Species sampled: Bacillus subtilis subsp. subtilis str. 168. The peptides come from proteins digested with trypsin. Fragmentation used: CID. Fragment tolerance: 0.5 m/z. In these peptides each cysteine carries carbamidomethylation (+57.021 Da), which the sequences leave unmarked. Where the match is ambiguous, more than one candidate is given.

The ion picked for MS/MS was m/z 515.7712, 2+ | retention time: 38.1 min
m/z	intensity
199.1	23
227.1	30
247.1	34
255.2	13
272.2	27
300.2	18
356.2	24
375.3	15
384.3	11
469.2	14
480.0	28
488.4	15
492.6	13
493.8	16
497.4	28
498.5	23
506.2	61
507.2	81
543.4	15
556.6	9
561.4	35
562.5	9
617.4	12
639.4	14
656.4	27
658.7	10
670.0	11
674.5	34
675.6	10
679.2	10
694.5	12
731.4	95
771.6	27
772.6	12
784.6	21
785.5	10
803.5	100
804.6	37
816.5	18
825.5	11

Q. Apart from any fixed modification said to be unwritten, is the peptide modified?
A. No, none.

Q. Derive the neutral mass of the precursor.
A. 1029.528 Da. Working: subtract the proton mass 1.00728 from the m/z, then multiply by 2.

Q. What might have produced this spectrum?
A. WLNELKPM
Conf.: high

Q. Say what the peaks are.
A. 247.1 (y2) | 272.2 (a2) | 300.2 (b2) | 375.3 (y3) | 488.4 (y4) | 507.2 (precursor-H2O 2+) | 543.4 (b4) | 617.4 (y5) | 639.4 (b5-NH3) | 656.4 (b5) | 731.4 (y6) | 784.6 (b6) | 785.5 (b6 M+1)

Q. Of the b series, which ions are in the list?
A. b2, b4, b5 and b6.

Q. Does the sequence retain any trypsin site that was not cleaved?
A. No site was missed.

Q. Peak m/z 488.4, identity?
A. The peak at m/z 488.4 is y4: the last 4 residues (LKPM), charge 1+.